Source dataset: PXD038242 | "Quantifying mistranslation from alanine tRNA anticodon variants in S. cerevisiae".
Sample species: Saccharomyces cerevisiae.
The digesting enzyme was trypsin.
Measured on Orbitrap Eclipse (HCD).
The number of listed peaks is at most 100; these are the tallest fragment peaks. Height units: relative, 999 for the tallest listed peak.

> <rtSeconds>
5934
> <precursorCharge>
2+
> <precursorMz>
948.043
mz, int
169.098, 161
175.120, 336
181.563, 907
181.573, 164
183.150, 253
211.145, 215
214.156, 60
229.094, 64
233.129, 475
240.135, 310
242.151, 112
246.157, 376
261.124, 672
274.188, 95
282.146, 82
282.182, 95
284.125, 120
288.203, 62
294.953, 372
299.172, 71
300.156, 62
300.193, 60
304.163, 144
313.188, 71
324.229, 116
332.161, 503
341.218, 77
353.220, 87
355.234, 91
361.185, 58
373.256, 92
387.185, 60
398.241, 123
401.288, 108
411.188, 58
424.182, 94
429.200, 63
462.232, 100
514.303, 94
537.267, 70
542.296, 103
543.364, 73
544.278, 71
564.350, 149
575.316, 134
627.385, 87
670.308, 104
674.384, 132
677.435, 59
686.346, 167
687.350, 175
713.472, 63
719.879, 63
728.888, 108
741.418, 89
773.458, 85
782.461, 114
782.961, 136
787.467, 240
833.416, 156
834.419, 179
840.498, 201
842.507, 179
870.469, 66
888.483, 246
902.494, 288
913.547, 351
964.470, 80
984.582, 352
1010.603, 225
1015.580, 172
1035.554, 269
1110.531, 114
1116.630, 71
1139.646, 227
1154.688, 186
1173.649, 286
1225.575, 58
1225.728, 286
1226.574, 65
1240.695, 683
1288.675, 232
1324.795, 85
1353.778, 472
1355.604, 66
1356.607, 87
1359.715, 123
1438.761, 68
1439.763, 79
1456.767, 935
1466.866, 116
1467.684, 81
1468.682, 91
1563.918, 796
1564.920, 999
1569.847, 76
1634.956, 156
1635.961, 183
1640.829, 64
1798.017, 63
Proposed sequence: PYAPLLTEK[+42.0106]YLYLLR, near certain
Modifications: acetylation on K9
Formula: C93H143N19O23
Explained intensity: 39%
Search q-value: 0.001
Organism: Saccharomyces cerevisiae
Matched peaks:
175.12  y1
233.13  a2
261.12  b2
282.18  internal APL
288.20  y2
304.16  a3
324.23  internal PLL
332.16  b3
401.29  y3
514.30  a5
542.30  b5
564.35  y4
677.44  y5
773.46  y12-H2O(2+)
782.46  y12(2+)
782.96  y12(2+) isotope
840.50  y6
1010.60  y7
1139.65  y8
1240.70  y9
1353.78  y10
1466.87  y11
1563.92  y12
1564.92  y12 isotope
1634.96  y13
1635.96  y13 isotope
1798.02  y14